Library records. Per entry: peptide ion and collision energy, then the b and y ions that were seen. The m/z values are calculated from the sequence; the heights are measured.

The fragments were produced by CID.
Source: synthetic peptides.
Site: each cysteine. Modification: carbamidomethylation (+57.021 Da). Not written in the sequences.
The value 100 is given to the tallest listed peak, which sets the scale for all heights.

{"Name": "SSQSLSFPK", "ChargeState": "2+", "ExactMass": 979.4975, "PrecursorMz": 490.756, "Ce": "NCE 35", "mz": [147.113, 175.071, 239.637, 244.166, 296.179, 303.130, 390.162, 391.234, 403.724, 447.240, 478.266, 503.246, 590.278, 591.350, 678.382, 737.346, 806.441, 834.399, 893.473], "i": [5.2, 7.5, 0.2, 36.0, 1.1, 5.8, 11.1, 46.9, 91.3, 15.9, 44.4, 11.5, 15.5, 31.5, 100.0, 10.0, 40.6, 3.6, 0.7], "label": ["y1+", "b2+", "y4++", "y2+", "y5++", "b3+", "b4+", "y3+", "y7++", "y8++", "y4+", "b5+", "b6+", "y5+", "y6+", "b7+", "y7+", "b8+", "y8+"]}

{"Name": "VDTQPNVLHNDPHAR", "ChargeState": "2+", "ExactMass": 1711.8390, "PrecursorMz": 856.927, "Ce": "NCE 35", "mz": [316.150, 383.215, 444.209, 480.244, 480.268, 529.778, 541.262, 559.783, 595.295, 635.326, 655.305, 699.355, 709.338, 734.352, 749.879, 754.373, 769.871, 846.397, 867.457, 959.481, 1004.516, 1058.549, 1118.559, 1172.592, 1233.586, 1269.645, 1330.639, 1538.735], "i": [1.2, 1.3, 1.1, 100.0, 100.0, 3.3, 2.6, 6.6, 6.7, 24.2, 0.9, 1.8, 16.6, 2.3, 43.8, 6.9, 2.7, 26.2, 3.7, 18.5, 9.5, 0.9, 5.3, 5.0, 59.5, 28.4, 1.7, 4.2], "label": ["b3+", "y3+", "b4+", "y8++", "y4+", "y9++", "b5+", "b10++", "y5+", "y11++", "b6+", "y12++", "y6+", "b13++", "y13++", "b7+", "b14++", "y7+", "b8+", "y8+", "b9+", "y9+", "b10+", "y10+", "b11+", "y11+", "b12+", "b14+"]}

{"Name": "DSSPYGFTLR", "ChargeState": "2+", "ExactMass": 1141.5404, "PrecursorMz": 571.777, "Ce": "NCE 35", "mz": [175.119, 203.066, 288.203, 290.098, 378.706, 387.151, 389.251, 427.232, 470.748, 514.264, 536.319, 550.214, 593.341, 607.236, 754.304, 756.404, 853.457, 855.352, 940.489, 968.436, 1027.521], "i": [1.9, 1.9, 2.7, 4.6, 0.9, 0.8, 17.4, 100.0, 59.9, 1.4, 5.4, 4.5, 15.4, 2.0, 8.1, 5.7, 56.3, 2.4, 9.4, 1.7, 0.1], "label": ["y1+", "b2+", "y2+", "b3+", "y6++", "b4+", "y3+", "y7++", "y8++", "y9++", "y4+", "b5+", "y5+", "b6+", "b7+", "y6+", "y7+", "b8+", "y8+", "b9+", "y9+"]}

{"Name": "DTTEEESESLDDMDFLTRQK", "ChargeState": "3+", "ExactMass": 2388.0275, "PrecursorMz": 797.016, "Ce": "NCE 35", "mz": [275.171, 318.130, 323.206, 396.740, 431.272, 447.172, 454.253, 519.774, 532.320, 576.215, 577.287, 634.801, 645.404, 691.343, 705.257, 734.859, 792.289, 792.473, 799.380, 842.896, 907.417, 907.500, 921.332, 971.939, 1008.364, 1036.460, 1038.540, 1057.939, 1086.984, 1121.448, 1137.508, 1153.567, 1236.475, 1268.594, 1351.502, 1381.678, 1468.710, 1482.542, 1597.569, 1597.753, 1942.870], "i": [0.5, 0.8, 0.3, 1.5, 1.4, 3.6, 0.5, 3.3, 1.3, 6.4, 4.3, 2.8, 3.6, 3.0, 7.8, 16.2, 0.2, 0.2, 0.1, 52.0, 61.4, 61.4, 3.0, 100.0, 1.0, 62.4, 7.7, 1.0, 87.4, 0.7, 0.3, 0.9, 1.1, 0.8, 1.2, 0.3, 0.1, 0.1, 0.2, 0.2, 0.1], "label": ["y2+", "b3+", "y5++", "y6++", "y3+", "b4+", "y7++", "y8++", "y4+", "b5+", "y9++", "y10++", "y5+", "y11++", "b6+", "y12++", "b7+", "y6+", "y13++", "y14++", "y15++", "y7+", "b8+", "y16++", "b9+", "y17++", "y8+", "b18++", "y18++", "b10+", "y19++", "y9+", "b11+", "y10+", "b12+", "y11+", "y12+", "b13+", "b14+", "y13+", "y16+"]}

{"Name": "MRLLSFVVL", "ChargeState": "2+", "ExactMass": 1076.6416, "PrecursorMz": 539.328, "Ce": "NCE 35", "mz": [231.170, 288.149, 301.178, 330.239, 374.712, 401.233, 424.247, 473.781, 473.808, 477.307, 514.317, 564.339, 601.349, 677.423, 748.417, 790.507, 847.486, 946.554, 946.608], "i": [11.9, 0.6, 0.1, 2.0, 0.3, 0.7, 19.7, 100.0, 100.0, 1.7, 4.0, 1.9, 1.9, 0.3, 4.2, 1.2, 38.8, 14.3, 14.3], "label": ["y2+", "b2+", "b5++", "y3+", "b6++", "b3+", "b7++", "b8++", "y8++", "y4+", "b4+", "y5+", "b5+", "y6+", "b6+", "y7+", "b7+", "b8+", "y8+"]}

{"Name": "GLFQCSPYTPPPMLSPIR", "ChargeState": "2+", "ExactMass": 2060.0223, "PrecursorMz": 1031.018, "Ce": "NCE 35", "mz": [288.203, 318.181, 385.256, 446.240, 472.288, 504.289, 585.372, 606.270, 636.344, 693.302, 716.412, 728.387, 790.355, 808.402, 813.465, 872.431, 910.518, 945.966, 953.419, 1002.508, 1007.571, 1054.466, 1108.618, 1151.519, 1248.572, 1271.682, 1345.625, 1368.734, 1455.766, 1476.665, 1589.749, 1615.797, 1676.781, 1773.834, 1886.918], "i": [1.0, 0.2, 3.3, 5.6, 5.7, 1.0, 2.8, 2.8, 0.5, 5.5, 0.3, 1.1, 1.2, 0.8, 2.8, 2.5, 6.6, 6.1, 5.6, 3.7, 100.0, 21.9, 9.7, 2.2, 0.9, 1.6, 0.2, 30.2, 8.3, 2.0, 5.4, 3.6, 1.8, 0.1, 1.4], "label": ["y2+", "b3+", "y3+", "b4+", "y4+", "y9++", "y5+", "b5+", "y11++", "b6+", "y6+", "y13++", "b7+", "y14++", "y7+", "y15++", "y8+", "y16++", "b8+", "y17++", "y9+", "b9+", "y10+", "b10+", "b11+", "y11+", "b12+", "y12+", "y13+", "b13+", "b14+", "y14+", "b15+", "b16+", "b17+"]}

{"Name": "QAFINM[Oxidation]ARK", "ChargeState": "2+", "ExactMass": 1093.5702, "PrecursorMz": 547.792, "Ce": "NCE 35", "mz": [200.103, 261.147, 303.214, 318.168, 347.171, 374.251, 374.710, 448.245, 460.255, 474.740, 483.763, 521.286, 574.298, 635.329, 721.334, 748.413, 792.371, 895.482, 948.472, 966.519], "i": [11.8, 5.4, 15.1, 2.8, 32.2, 33.0, 33.0, 55.1, 19.7, 100.0, 53.6, 55.1, 4.9, 75.7, 6.5, 50.6, 28.6, 59.0, 41.3, 16.3], "label": ["b2+", "y4++", "y2+", "y5++", "b3+", "y3+", "y6++", "y7++", "b4+", "b8++", "y8++", "y4+", "b5+", "y5+", "b6+", "y6+", "b7+", "y7+", "b8+", "y8+"]}

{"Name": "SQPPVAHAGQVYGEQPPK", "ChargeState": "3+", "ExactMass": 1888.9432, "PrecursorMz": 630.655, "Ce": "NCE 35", "mz": [216.098, 235.142, 244.166, 313.151, 328.174, 341.218, 359.188, 409.706, 410.203, 459.240, 469.277, 487.246, 509.272, 523.269, 536.780, 551.780, 580.309, 587.299, 598.320, 646.823, 655.341, 691.347, 711.344, 717.368, 740.881, 775.373, 788.405, 789.407, 818.404, 823.900, 837.934, 845.426, 872.426, 917.473, 973.485, 1045.531, 1072.553, 1102.553, 1173.590, 1235.617, 1310.649], "i": [5.5, 0.1, 0.2, 0.2, 0.1, 2.2, 0.1, 0.7, 0.7, 0.3, 0.5, 0.7, 0.2, 0.7, 3.2, 0.2, 0.2, 0.6, 0.7, 1.2, 3.3, 0.2, 0.6, 0.2, 0.1, 4.9, 0.1, 1.7, 2.2, 0.4, 100.0, 0.2, 0.2, 0.4, 0.2, 0.1, 0.3, 0.1, 0.1, 0.1, 0.1], "label": ["b2+", "y4++", "y2+", "b3+", "y6++", "y3+", "b7++", "y7++", "b4+", "y8++", "y4+", "b10++", "b5+", "y9++", "b11++", "y10++", "b6+", "y11++", "y5+", "b13++", "y6+", "y13++", "b14++", "b7+", "y14++", "b15++", "b8+", "y15++", "y7+", "b16++", "y16++", "b9+", "b17++", "y8+", "b10+", "y9+", "b11+", "y10+", "y11+", "b12+", "y12+"]}

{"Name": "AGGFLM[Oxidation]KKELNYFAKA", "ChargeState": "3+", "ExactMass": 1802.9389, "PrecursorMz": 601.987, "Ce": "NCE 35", "mz": [186.087, 218.150, 289.187, 300.163, 333.156, 357.184, 361.189, 413.727, 425.236, 436.255, 446.240, 478.248, 489.758, 542.295, 546.299, 593.275, 599.319, 606.343, 679.860, 684.853, 713.362, 721.370, 736.403, 758.387, 793.905, 809.937, 826.446, 838.447, 849.465, 857.953, 866.958, 955.488, 978.508, 1083.583, 1091.592, 1205.635, 1211.678, 1358.714, 1368.698, 1586.804], "i": [0.7, 5.4, 3.1, 0.5, 5.6, 1.1, 0.9, 0.6, 6.3, 8.0, 6.5, 1.0, 6.3, 7.5, 14.5, 11.6, 0.1, 0.7, 16.3, 9.0, 13.0, 8.0, 31.6, 10.2, 100.0, 8.6, 14.6, 19.8, 6.0, 20.2, 16.1, 6.2, 2.2, 0.7, 2.4, 0.2, 0.6, 0.1, 0.3, 0.1], "label": ["b3+", "y2+", "y3+", "y5++", "b4+", "y6++", "b7++", "y7++", "b8++", "y4+", "b5+", "y8++", "b9++", "y9++", "b10++", "b6+", "y5+", "y10++", "y11++", "b12++", "y6+", "b7+", "y12++", "b13++", "b14++", "y13++", "y7+", "y14++", "b8+", "b15++", "y15++", "y8+", "b9+", "y9+", "b10+", "b11+", "y10+", "y11+", "b12+", "b14+"]}

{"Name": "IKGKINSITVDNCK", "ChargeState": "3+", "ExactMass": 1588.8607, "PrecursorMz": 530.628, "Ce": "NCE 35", "mz": [154.075, 211.097, 214.155, 242.186, 268.610, 299.208, 307.143, 318.145, 368.668, 371.235, 421.186, 425.210, 427.303, 427.777, 468.726, 478.300, 536.213, 540.387, 582.290, 585.348, 635.282, 642.370, 646.337, 654.430, 674.848, 722.385, 736.329, 738.896, 741.462, 849.413, 854.546, 936.445, 955.594, 1050.488, 1054.662, 1163.573], "i": [0.1, 0.9, 0.5, 7.4, 0.8, 2.3, 2.2, 2.6, 3.5, 3.0, 12.7, 3.0, 2.2, 27.1, 2.4, 17.7, 18.9, 1.8, 2.0, 9.9, 24.8, 2.0, 3.6, 4.3, 100.0, 5.9, 55.5, 23.8, 6.7, 2.3, 6.5, 1.3, 1.6, 0.8, 0.1, 0.5], "label": ["y2++", "y3++", "b4++", "b2+", "y4++", "b3+", "y2+", "y5++", "y6++", "b7++", "y3+", "y7++", "b4+", "b8++", "y8++", "b9++", "y4+", "b5+", "y10++", "b11++", "y5+", "b12++", "y11++", "b6+", "y12++", "b13++", "y6+", "y13++", "b7+", "y7+", "b8+", "y8+", "b9+", "y9+", "b10+", "y10+"]}

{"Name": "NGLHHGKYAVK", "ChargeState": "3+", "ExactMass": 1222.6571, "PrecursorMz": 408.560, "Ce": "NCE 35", "mz": [147.113, 159.113, 172.072, 246.181, 280.140, 285.156, 304.692, 308.651, 317.218, 333.203, 372.699, 401.732, 422.215, 454.230, 470.262, 480.282, 526.804, 539.283, 555.314, 559.274, 608.377, 616.295, 665.398, 744.390, 802.457, 907.453, 939.516], "i": [10.8, 0.3, 7.8, 1.7, 4.1, 14.4, 2.3, 1.5, 3.7, 11.7, 15.5, 26.7, 6.1, 1.8, 100.0, 17.8, 36.6, 57.8, 97.6, 4.7, 1.3, 1.5, 3.8, 0.6, 2.4, 0.2, 0.2], "label": ["y1+", "y3++", "b2+", "y2+", "b5++", "b3+", "y5++", "b6++", "y3+", "y6++", "b7++", "y7++", "b4+", "b8++", "y8++", "y4+", "y9++", "b10++", "y10++", "b5+", "y5+", "b6+", "y6+", "b7+", "y7+", "b8+", "y8+"]}

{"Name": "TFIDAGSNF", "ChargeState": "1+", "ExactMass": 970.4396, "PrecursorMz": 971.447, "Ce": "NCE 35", "mz": [280.129, 362.207, 367.161, 424.183, 477.234, 495.220, 548.271, 605.293, 610.247, 692.325, 723.331, 806.368, 870.399], "i": [1.7, 2.7, 2.6, 4.4, 20.7, 38.4, 39.3, 30.5, 63.0, 59.6, 51.5, 100.0, 1.3], "label": ["y2+", "b3+", "y3+", "y4+", "b4+", "y5+", "b5+", "b6+", "y6+", "b7+", "y7+", "b8+", "y8+"]}

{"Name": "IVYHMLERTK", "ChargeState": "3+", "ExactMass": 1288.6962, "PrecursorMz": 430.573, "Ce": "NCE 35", "mz": [147.113, 202.634, 213.160, 248.160, 257.145, 267.156, 322.665, 323.698, 376.223, 379.207, 389.218, 404.262, 457.747, 513.282, 521.779, 533.304, 539.279, 572.303, 588.813, 644.323, 646.388, 757.407, 777.429, 886.449, 914.488, 1077.551], "i": [0.2, 0.2, 6.3, 0.2, 0.2, 0.1, 0.1, 0.3, 0.3, 0.3, 1.9, 0.8, 2.9, 0.9, 1.6, 1.3, 100.0, 0.3, 32.0, 0.3, 1.1, 0.1, 2.0, 0.1, 0.1, 0.1], "label": ["y1+", "y3++", "b2+", "y2+", "b4++", "y4++", "b5++", "y5++", "b3+", "b6++", "y6++", "y3+", "y7++", "b4+", "b8++", "y4+", "y8++", "b9++", "y9++", "b5+", "y5+", "b6+", "y6+", "b7+", "y7+", "y8+"]}

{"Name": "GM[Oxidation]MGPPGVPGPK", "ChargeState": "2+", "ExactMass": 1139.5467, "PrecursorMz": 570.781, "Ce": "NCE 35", "mz": [205.064, 244.166, 301.187, 326.195, 336.105, 374.721, 393.126, 398.240, 403.232, 468.752, 490.179, 497.308, 554.330, 587.232, 644.253, 651.382, 743.321, 748.435, 805.457, 840.374, 897.396, 936.497, 994.448], "i": [16.7, 8.6, 12.5, 5.9, 15.8, 23.8, 35.6, 72.0, 4.3, 23.2, 15.3, 17.6, 41.9, 5.7, 10.3, 8.8, 53.0, 100.0, 60.2, 9.3, 8.1, 41.4, 12.7], "label": ["b2+", "y2+", "y3+", "y7++", "b3+", "y8++", "b4+", "y4+", "y9++", "y10++", "b5+", "y5+", "y6+", "b6+", "b7+", "y7+", "b8+", "y8+", "y9+", "b9+", "b10+", "y10+", "b11+"]}